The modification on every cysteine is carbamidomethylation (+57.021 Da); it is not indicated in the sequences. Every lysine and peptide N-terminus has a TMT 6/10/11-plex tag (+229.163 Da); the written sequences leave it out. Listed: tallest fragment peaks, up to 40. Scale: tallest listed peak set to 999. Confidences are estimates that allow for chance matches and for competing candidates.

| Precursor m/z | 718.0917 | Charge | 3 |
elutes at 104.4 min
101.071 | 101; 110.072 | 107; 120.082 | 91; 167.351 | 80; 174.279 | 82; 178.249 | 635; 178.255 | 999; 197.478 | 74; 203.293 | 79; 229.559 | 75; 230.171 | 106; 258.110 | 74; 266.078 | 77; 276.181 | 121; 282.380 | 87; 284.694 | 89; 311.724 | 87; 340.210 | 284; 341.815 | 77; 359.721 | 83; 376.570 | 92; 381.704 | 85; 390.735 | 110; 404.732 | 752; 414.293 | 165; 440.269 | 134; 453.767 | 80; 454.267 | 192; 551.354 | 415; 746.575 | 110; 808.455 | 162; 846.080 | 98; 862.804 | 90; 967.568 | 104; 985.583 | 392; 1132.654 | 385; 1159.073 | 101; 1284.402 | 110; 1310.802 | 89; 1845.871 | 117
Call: IAHQEVIFGGLGQALTIR (90%)
Precursor error: +7.7 ppm
Share of listed intensity explained: 48%
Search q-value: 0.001
Measured neutral mass: 2151.253 Da
Cleavage: one end was not made by the enzyme
Peak identities:
101.071 | 101 imm. Q; 110.072 | 107 imm. H; 120.082 | 91 imm. F; 167.351 | 80 unassigned; 174.279 | 82 unassigned; 178.249 | 635 unassigned; 178.255 | 999 unassigned; 197.478 | 74 unassigned; 203.293 | 79 unassigned; 229.559 | 75 unassigned; 230.171 | 106 cleaved tag; 258.110 | 74 internal QE; 266.078 | 77 unassigned; 276.181 | 121 b3++; 282.380 | 87 unassigned; 284.694 | 89 unassigned; 311.724 | 87 unassigned; 340.210 | 284 b4++; 341.815 | 77 unassigned; 359.721 | 83 unassigned; 376.570 | 92 unassigned; 381.704 | 85 unassigned; 390.735 | 110 unassigned; 404.732 | 752 b5++; 414.293 | 165 b2+; 440.269 | 134 unassigned; 453.767 | 80 unassigned; 454.267 | 192 b6++; 551.354 | 415 b3+; 746.575 | 110 unassigned; 808.455 | 162 b5+; 846.080 | 98 unassigned; 862.804 | 90 unassigned; 967.568 | 104 y10-H2O+; 985.583 | 392 y10+; 1132.654 | 385 y11+; 1159.073 | 101 unassigned; 1284.402 | 110 unassigned; 1310.802 | 89 unassigned; 1845.871 | 117 unassigned

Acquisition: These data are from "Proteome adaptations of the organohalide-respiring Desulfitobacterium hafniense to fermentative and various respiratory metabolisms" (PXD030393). Sample from Desulfitobacterium hafniense DCB-2. Experimental condition: strain: DCB-2; material: cells; extract: OFF-Gel peptide fraction; fraction: 09. Proteins were subjected to digestion with trypsin. Acquisition details: instrument Orbitrap Fusion Lumos, fragmentation HCD.